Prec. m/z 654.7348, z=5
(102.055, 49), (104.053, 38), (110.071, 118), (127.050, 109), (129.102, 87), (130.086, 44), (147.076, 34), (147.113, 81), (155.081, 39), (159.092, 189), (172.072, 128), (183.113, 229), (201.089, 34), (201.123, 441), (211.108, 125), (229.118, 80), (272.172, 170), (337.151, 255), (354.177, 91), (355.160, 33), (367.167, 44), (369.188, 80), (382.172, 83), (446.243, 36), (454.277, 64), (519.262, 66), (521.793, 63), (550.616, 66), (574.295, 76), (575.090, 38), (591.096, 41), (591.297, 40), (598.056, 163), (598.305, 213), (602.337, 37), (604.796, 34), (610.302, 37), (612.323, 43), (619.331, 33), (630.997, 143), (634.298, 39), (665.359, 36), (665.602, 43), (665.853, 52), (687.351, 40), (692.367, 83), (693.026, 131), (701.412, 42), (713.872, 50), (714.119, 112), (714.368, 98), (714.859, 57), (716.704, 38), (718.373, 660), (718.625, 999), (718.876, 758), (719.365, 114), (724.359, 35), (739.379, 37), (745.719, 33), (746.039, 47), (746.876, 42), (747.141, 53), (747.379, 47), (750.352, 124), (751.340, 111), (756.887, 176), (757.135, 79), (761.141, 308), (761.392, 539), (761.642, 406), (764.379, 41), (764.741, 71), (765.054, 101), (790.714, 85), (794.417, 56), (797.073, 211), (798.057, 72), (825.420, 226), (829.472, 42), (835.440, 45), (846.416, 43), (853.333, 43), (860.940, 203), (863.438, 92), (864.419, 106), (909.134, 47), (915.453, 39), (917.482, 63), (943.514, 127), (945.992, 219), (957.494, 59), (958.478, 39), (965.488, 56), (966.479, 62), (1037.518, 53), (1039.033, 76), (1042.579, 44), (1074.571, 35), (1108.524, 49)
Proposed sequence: EVGNPDRIPGSAWGIAHEFGHVNQVRPAMK
Chance of being right: 99%
Elemental formula: C144H221N45O41S | Monoisotopic mass: 3268.6312 Da | Bonds covered: 19 of 29 | Organism: Akkermansia muciniphila | Precursor neutral mass: 3268.638 Da
Peak annotations: 147.113 = y1 | 446.243 = y4 | 602.337 = y5 | 701.412 = y6 | 829.472 = y7 | 943.514 = y8 | 1042.579 = y9 | 521.793 = y9 2+ | 692.367 = y12 2+ | 756.887 = y13 2+ | 825.420 = y14 2+ | 550.616 = y14 3+ | 860.940 = y15 2+ | 574.295 = y15 3+ | 917.482 = y16 2+ | 945.992 = y17 2+ | 630.997 = y17 3+ | 1039.033 = y18 2+ | 693.026 = y18 3+ | 716.704 = y19 3+ | 745.719 = y20 3+ | 797.073 = y22 3+ | 957.494 = y26 3+ | 229.118 = b2 | 129.102 = y1-H2O | 130.086 = y1-NH3 | 211.108 = b2-H2O | 382.172 = b4-H2O | 750.352 = b7-H2O | 751.340 = b7-NH3 | 863.438 = b8-H2O | 864.419 = b8-NH3 | 102.055 = a1 | 201.123 = a2 | 369.188 = PDR internal | 104.053 = imm(M) | 110.071 = imm(H) | 159.092 = imm(W)

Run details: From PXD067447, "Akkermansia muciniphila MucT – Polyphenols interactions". The analysed material came from Akkermansia muciniphila ATCC BAA-835. Experimental condition: strain: MucT (ATCC BAA-835); material: cells; medium: basal medium; treatment: vehicle control; time: 21 h. Digestion enzyme: trypsin. Precursors were fragmented using HCD; instrument: Orbitrap Exploris 480.